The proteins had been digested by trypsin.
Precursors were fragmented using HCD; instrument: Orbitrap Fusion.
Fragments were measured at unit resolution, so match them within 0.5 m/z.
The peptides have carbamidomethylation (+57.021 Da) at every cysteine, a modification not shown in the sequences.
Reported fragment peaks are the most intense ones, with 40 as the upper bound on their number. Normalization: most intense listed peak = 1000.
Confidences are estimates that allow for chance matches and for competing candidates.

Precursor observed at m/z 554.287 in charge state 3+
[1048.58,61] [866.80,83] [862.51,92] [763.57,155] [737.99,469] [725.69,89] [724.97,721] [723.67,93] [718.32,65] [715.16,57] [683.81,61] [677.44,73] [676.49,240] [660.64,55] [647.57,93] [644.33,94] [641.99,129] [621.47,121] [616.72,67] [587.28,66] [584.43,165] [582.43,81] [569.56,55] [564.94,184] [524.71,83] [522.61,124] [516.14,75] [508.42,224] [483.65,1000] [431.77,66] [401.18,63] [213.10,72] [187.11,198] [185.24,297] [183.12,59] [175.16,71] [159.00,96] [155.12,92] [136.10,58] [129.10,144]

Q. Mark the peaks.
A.
175.16	y1+
763.57	y6+
862.51	y7+
431.77	y7++
1048.58	y9+
524.71	y9++
582.43	y10++
647.57	y11++
676.49	y12++
724.97	y13++
483.65	y13+++
213.10	b2+
185.24	a2+

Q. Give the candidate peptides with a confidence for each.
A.
- VLPGMDGEVGKQFQR	0.99

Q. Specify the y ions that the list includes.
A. y1, y6, y7, y9, y10, y11, y12 and y13.

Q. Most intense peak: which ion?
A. m/z 483.65 corresponds to y13+++, i.e. the last 13 residues (PGMDGEVGKQFQR), charge 3+.

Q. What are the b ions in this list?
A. b2.

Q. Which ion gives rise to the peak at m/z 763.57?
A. That's y6+ at m/z 763.57, in other words the last 6 residues (GKQFQR), charge 1+.